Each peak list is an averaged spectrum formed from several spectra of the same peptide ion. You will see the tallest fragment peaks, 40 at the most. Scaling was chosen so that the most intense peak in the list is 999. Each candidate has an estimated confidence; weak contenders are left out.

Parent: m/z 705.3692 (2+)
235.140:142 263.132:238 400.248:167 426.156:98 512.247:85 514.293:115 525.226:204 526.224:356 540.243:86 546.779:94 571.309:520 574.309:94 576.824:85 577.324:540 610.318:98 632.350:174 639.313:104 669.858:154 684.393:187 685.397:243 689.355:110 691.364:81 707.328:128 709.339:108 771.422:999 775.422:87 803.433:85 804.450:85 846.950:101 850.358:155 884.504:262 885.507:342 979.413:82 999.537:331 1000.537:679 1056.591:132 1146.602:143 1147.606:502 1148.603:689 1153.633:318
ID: VYFDISIGN(+0.98)PVGK
How sure: probable, 90%
Other possibilities: none found
Modified residues: deamidation on N9
Monoisotopic mass: 1408.7238 Da
Bond coverage: 5 of 12
Fragment matches: 235.140 is a2; 263.132 is b2; 400.248 is y4; 525.226 is b4; 574.309 is y11++; 685.397 is y7; 707.328 is b6-H2O; 885.507 is y9; 1000.537 is y10; 1147.606 is y11; 1148.603 is y11 isotope

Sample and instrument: The sample comes from Zea mays. Precursors were fragmented using CID.